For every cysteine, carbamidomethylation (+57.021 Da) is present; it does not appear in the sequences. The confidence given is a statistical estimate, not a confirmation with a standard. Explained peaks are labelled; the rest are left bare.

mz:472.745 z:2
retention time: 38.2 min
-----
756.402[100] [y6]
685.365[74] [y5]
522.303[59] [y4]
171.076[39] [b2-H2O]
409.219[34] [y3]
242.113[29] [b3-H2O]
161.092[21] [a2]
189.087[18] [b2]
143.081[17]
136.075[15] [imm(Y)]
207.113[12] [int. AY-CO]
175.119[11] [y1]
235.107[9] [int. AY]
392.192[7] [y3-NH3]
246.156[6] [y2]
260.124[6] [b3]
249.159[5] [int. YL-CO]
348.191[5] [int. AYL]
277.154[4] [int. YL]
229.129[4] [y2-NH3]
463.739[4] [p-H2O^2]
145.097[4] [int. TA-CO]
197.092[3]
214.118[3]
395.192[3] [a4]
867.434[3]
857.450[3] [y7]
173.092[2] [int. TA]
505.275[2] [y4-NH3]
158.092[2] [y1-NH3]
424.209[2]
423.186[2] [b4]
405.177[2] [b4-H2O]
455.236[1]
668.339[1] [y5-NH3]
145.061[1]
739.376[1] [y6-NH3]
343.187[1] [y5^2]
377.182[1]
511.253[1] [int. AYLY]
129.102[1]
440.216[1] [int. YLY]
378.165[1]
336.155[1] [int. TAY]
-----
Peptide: STAYLYAR, probability 99%
PTMs: none
Calculated monoisotopic mass: 943.4763 Da
Bonds covered: 7 of 7
Species: Candida albicans
Observed mass: 943.475 Da

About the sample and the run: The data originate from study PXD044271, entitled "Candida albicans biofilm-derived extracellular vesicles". Sample species: Candida albicans. Sample details: strain: SC5314; material: biofilm-derived extracellular vesicles; medium: RPMI 1640 with HEPES; time: 48 h biofilm growth. enzyme=trypsin. Analysis was carried out on Q Exactive HF.